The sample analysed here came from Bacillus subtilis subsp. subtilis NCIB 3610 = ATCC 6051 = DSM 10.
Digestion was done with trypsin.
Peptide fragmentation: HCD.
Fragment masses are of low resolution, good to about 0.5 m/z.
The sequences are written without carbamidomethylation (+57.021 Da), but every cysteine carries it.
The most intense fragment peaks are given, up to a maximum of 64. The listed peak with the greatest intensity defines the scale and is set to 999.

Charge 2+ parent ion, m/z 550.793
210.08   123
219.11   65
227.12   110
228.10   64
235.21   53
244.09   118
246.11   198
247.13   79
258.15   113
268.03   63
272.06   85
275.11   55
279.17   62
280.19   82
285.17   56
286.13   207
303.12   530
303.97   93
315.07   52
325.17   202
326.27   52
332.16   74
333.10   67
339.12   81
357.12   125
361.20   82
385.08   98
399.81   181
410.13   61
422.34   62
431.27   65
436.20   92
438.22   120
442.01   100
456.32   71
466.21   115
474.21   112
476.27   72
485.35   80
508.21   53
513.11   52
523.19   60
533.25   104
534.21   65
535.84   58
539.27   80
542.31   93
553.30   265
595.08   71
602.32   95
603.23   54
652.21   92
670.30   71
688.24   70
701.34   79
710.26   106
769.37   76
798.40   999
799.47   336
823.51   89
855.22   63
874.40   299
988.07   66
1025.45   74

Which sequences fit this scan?
1) NGMPVQLDVK (almost certain)

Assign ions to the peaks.
246.11 y2; 275.11 a3; 285.17 b3-H2O; 286.13 b3-NH3; 303.12 b3; 361.20 y3; 399.81 y7²⁺; 474.21 y4; 602.32 y5; 701.34 y6; 798.40 y7; 799.47 y7 13C; 855.22 b8

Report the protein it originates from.
scyllo-inositol 2-dehydrogenase (NAD(+)) (iolX, P40332), residues 327 to 336.